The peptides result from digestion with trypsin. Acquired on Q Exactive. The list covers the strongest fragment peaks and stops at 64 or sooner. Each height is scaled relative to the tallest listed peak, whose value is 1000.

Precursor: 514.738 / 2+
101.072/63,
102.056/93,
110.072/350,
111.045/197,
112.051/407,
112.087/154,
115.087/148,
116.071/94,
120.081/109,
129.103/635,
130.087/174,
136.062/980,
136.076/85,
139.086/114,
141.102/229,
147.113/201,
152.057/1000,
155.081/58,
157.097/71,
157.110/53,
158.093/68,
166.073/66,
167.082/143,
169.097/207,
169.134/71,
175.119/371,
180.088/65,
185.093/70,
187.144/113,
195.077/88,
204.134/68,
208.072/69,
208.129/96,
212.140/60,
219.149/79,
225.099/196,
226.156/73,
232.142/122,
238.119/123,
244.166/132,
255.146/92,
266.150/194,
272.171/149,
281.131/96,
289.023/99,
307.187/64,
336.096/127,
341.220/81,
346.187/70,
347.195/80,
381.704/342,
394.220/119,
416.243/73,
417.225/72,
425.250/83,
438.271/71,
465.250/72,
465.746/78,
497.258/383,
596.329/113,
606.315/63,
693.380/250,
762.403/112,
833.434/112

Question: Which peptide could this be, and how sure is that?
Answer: PAS[Phospho]PVGGHRA
Conf.: firm, 99%

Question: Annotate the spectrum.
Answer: y5+ (497.258) | y6+ (596.329) | y7+ (693.380) | y7++ (347.195) | b2+ (169.097) | b3+ (336.096) | y8-H3PO4+ (762.403) | y8-H3PO4++ (381.704) | y9-H3PO4+ (833.434) | y9-H3PO4++ (417.225) | b3-H3PO4+ (238.119) | a2+ (141.102) | prec-H3PO4++ (465.746) | imm. H (110.072) | imm. R-NH3 (112.087)

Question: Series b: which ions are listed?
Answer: b2 and b3.

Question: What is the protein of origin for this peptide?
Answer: Glutamate 5-kinase (pro-4, Q7RYM2), residues 459 to 468.

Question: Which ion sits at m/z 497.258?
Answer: Identity of m/z 497.258: y5+ - the last 5 residues (GGHRA), charge 1+.

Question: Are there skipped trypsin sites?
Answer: 1 skipped, after R9.